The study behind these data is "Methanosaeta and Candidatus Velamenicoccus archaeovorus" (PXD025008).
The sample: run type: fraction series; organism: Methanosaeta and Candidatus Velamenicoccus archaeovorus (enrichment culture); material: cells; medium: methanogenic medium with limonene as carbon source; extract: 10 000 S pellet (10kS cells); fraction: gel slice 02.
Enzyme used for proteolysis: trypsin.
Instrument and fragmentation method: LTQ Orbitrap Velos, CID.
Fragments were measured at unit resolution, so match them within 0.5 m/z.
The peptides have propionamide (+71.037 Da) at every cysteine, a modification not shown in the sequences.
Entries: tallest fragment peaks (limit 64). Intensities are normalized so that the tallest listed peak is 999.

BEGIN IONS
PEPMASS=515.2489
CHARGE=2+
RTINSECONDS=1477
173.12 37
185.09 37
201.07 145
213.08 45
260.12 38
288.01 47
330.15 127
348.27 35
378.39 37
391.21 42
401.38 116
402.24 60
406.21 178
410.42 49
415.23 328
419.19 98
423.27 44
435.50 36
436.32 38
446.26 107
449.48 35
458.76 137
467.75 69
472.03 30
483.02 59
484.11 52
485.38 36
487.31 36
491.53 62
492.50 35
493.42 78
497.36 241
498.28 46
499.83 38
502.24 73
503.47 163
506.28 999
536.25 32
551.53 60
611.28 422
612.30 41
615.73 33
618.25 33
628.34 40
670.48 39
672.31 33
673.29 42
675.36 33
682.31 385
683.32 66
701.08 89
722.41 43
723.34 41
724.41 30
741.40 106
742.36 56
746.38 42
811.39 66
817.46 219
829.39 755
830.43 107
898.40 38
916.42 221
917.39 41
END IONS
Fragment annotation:
173.12 → a2
201.07 → b2
330.15 → b3-H2O
348.27 → b3
391.21 → a4
406.21 → y3-NH3 or y7-H2O²⁺
415.23 → y7²⁺
419.19 → b4
423.27 → y3
458.76 → y8²⁺
502.24 → b5-H2O
506.28 → prec-H2O²⁺
611.28 → y5
612.30 → y5+i
682.31 → y6
683.32 → y6+i
811.39 → y7-H2O
829.39 → y7
830.43 → y7+i
898.40 → y8-H2O
916.42 → y8
917.39 → y8+i
First choice: ISFATSM[Oxidation]EK
Estimated confidence: 0.98
Error: -1.6 ppm
Explained intensity: 63%
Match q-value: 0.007
Order taken from the database: T5-S6, M7-K9